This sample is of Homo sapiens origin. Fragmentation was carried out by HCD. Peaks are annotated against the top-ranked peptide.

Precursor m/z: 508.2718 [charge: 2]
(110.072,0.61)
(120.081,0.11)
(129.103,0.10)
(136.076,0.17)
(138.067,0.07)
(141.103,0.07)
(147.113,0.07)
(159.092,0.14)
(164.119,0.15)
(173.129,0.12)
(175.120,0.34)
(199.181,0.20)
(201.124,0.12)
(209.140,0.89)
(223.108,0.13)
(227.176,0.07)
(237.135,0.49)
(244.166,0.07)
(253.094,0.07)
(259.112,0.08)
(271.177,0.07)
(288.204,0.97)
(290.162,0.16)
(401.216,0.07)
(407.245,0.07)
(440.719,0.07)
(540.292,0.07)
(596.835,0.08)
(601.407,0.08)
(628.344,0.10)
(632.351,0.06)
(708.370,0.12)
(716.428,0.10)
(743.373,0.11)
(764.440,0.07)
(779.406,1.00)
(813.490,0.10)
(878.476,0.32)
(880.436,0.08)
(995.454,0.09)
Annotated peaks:
175.12  y(1) +R
288.20  y(2) +L
708.37  y(6)
779.41  y(7) +A
878.48  y(8) +V
237.14  b(2) +HV
271.18  y(2)-NH3
290.16  b(3)-H2O
209.14  a(2)
110.07  Imm-H
136.08  Imm-Y
Suggested sequence: HVAAYADLR [0.99]
Modified residues: none
Elemental formula: C45H70N14O13
Theoretical neutral mass: 1014.5247 Da
Bond coverage: 5 of 8
Organism: Homo sapiens
Precursor neutral mass: 1014.529 Da
Order taken from the database: A4-D7